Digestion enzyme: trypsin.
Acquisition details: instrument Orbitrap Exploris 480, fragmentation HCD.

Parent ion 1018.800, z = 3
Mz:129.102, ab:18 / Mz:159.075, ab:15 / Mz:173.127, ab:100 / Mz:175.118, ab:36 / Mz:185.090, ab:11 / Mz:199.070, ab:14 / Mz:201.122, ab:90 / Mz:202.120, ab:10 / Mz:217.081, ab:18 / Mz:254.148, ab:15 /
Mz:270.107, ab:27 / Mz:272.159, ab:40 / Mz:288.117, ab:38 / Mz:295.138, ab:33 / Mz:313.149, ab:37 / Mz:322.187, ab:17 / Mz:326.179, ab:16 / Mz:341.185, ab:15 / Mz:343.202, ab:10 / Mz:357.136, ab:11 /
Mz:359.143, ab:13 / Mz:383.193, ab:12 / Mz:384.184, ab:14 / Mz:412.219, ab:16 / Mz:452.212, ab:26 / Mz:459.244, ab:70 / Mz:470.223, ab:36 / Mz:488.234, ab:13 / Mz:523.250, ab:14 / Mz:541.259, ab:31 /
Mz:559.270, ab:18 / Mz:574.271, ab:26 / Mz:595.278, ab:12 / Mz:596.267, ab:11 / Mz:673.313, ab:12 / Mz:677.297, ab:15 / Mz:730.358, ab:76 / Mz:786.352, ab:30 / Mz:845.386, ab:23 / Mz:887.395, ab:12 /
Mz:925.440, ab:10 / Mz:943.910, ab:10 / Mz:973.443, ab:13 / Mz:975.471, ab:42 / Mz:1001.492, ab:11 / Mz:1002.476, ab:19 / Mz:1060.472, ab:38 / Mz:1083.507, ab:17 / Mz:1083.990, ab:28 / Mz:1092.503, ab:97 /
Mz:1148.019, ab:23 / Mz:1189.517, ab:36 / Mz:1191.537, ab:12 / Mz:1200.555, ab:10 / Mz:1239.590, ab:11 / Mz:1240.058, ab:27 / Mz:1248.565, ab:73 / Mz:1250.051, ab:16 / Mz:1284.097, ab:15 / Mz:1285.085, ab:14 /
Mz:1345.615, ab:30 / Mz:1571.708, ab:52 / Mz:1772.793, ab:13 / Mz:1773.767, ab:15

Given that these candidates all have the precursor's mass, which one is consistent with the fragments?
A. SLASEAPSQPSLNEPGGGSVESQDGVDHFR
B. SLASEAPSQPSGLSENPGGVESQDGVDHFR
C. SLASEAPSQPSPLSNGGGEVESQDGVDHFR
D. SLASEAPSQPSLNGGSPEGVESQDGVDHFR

Answer: D

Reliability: almost certain, 99%
Peaks accounted for: 159.075 -> int. AS, 173.127 -> a2, 175.118 -> y1, 185.090 -> int. PS, 199.070 -> int. SE-H2O, 201.122 -> b2, 217.081 -> int. SE, 254.148 -> b3-H2O, 270.107 -> int. ASE-H2O, 272.159 -> b3, 288.117 -> int. ASE, 295.138 -> int. PSQ-H2O, 313.149 -> int. PSQ, 322.187 -> y2, 341.185 -> b4-H2O, 383.193 -> int. PEGV, 384.184 -> int. APSQ, 412.219 -> int. PSLN, 459.244 -> y3, 470.223 -> b5-H2O, 488.234 -> b5, 541.259 -> b6-H2O, 559.270 -> b6, 574.271 -> y4, 673.313 -> y12++, 730.358 -> y6, 786.352 -> y14++, 845.386 -> y7, 943.910 -> y18++, 973.443 -> y8, 1060.472 -> y9, 1083.990 -> y21-NH3++, 1092.503 -> y21++, 1148.019 -> y22-NH3++, 1189.517 -> y10, 1191.537 -> y23-NH3++, 1240.058 -> y24-NH3++, 1248.565 -> y24++, 1284.097 -> y25++, 1345.615 -> y12, 1571.708 -> y14, 1772.793 -> y17